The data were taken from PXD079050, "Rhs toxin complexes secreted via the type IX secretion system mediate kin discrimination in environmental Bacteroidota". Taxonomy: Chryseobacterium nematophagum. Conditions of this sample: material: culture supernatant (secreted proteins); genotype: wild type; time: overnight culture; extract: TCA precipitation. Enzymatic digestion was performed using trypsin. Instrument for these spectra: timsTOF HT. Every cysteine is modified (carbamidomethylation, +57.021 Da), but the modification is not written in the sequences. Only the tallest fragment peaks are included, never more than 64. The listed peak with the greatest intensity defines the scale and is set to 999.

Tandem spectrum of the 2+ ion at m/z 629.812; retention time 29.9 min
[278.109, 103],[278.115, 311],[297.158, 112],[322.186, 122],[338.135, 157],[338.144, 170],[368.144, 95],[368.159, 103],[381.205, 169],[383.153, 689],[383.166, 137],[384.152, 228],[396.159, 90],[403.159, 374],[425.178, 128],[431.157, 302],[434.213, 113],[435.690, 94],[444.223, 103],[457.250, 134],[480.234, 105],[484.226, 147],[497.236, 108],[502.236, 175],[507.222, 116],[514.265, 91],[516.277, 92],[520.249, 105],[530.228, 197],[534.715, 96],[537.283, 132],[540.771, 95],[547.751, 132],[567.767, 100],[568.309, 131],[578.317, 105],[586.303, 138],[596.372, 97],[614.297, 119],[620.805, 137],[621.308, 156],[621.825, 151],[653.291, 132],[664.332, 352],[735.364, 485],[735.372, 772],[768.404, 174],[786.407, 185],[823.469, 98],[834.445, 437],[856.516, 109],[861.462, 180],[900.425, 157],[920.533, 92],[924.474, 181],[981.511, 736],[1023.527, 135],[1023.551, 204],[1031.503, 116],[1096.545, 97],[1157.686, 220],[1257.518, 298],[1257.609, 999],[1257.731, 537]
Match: YNFVAEEMKK, fairly high, 90%
PTMs: none
Molecular formula: C57H87N13O17S
Calculated mass: 1257.6064 Da
Intensity explained: 25%
Bonds covered: 4 of 9
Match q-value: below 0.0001
Identified fragments: 278.115 (b2); 425.178 (b3); 507.222 (b4-17); 547.751 (b9-18^2); 620.805 (prec-18^2); 621.308 (prec-17^2); 664.332 (y5); 735.372 (y6); 834.445 (y7); 981.511 (y8)